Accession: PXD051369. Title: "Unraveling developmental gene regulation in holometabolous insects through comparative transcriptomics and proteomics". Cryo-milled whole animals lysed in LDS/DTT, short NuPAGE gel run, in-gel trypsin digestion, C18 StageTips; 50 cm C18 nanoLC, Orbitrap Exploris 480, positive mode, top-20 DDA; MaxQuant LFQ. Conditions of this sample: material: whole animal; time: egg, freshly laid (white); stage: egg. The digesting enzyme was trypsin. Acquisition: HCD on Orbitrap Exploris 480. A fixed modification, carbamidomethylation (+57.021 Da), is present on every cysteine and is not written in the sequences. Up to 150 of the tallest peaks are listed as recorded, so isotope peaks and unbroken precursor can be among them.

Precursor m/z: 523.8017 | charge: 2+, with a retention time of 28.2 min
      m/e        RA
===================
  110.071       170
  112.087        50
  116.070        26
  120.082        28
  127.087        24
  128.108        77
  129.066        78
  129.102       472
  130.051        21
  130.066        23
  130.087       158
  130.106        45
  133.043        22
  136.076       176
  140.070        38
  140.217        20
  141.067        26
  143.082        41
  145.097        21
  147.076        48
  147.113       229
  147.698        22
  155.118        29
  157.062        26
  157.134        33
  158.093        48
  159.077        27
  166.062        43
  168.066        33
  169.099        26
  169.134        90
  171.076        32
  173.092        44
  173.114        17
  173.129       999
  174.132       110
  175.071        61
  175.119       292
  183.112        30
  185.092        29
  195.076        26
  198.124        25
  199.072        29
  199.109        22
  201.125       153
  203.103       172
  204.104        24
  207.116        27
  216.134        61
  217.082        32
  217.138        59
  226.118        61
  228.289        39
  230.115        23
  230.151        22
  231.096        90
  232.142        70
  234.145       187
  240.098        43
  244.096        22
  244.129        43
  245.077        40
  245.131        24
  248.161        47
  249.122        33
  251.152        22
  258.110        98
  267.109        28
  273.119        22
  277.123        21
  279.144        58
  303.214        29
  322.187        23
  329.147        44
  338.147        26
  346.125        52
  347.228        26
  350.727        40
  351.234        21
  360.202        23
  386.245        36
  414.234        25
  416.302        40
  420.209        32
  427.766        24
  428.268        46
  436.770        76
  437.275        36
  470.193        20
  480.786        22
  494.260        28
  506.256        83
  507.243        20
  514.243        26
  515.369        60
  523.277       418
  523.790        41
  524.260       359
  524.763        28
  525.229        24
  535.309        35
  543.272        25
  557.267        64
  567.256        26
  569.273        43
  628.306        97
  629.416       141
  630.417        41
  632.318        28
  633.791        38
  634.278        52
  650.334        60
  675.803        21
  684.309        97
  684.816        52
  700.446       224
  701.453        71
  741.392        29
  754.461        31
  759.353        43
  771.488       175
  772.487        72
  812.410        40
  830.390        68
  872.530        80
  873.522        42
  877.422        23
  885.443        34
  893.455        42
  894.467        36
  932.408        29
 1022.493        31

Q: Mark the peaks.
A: 175.119 is y1, 700.446 is y6, 771.488 is y7, 629.416 is y5, 258.110 is b3-H2O, 872.530 is y8, 436.770 is y8++, 772.487 is y7 13C, 701.453 is y6 13C, 226.118 is internal-TAA-H2O, 175.071 is b2, 515.369 is y4, 112.087 is imm(R-NH3), 158.093 is y1-NH3, 147.076 is a2, 329.147 is b4-H2O, 244.129 is internal-TAA, 630.417 is y5 13C, 416.302 is y3, 350.727 is y6++, 437.275 is y8++ 13C, 386.245 is y7++, 754.461 is y7-NH3, 303.214 is y2, 157.062 is b2-H2O, 427.766 is y8-H2O++

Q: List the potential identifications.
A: SSTAANVIKR
Conf.: confident, 99%
Apparently also in the isolation window: KGEVESEAIAHEGSK, 3+, precursor 524.26. Ions: 147.113 is y1, 234.145 is y2, 414.234 is b4, 420.209 is y4, 557.267 is y5, 628.306 is y6, 741.392 is y7, 759.353 is b7, 830.390 is b8